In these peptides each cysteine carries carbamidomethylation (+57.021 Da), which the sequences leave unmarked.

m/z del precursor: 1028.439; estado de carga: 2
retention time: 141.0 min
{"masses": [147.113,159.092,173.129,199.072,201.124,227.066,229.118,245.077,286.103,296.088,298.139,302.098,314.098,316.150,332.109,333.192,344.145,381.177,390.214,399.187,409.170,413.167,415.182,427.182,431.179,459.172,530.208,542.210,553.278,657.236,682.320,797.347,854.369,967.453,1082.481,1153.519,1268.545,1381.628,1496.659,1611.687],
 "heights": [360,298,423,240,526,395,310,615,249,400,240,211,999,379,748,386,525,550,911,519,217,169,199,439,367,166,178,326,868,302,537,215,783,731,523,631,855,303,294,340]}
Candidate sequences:
* EDSLDDLDADLGDEYGWK, firm
PTMs: none; Formula: C88H126N20O37; Calculated monoisotopic mass: 2054.8593 Da; Intensity explained: 86%; Backbone bonds with an ion: 16 of 17; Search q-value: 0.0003; Source protein: Transmembrane 9 superfamily member (CELE_Y41D4A.4, U4PRX8); Protein's organism: Caenorhabditis elegans; Observed mass: 2054.863 Da; Stretches of unproven order: E1-D2
Fragment ions:
y(1)	147.113
y(2)	333.192
y(3)	390.214
y(4)	553.278
y(5)	682.320
y(6)	797.347
y(7)	854.369
y(8)	967.453
y(9)	1082.481
y(10)	1153.519
y(11)	1268.545
y(12)	1381.628
y(13)	1496.659
y(14)	1611.687
b(2)	245.077
b(3)	332.109
b(2)-H2O	227.066
b(3)-H2O	314.098
b(4)-H2O	427.182
b(5)-H2O	542.210
b(6)-H2O	657.236
internal SL-CO	173.129
internal SL	201.124
internal LD	229.118
internal DSL-H2O	298.139
internal DAD	302.098
internal DSL	316.150
internal LDD	344.145
internal DLDA	415.182
internal DSLD	431.179
internal DDLD	459.172
imm(W)	159.092

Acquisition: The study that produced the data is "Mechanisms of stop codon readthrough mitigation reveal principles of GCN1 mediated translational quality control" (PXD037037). The study covers Caenorhabditis elegans and Homo sapiens. For digestion, trypsin was used. Precursors were fragmented using HCD; instrument: Q Exactive HF.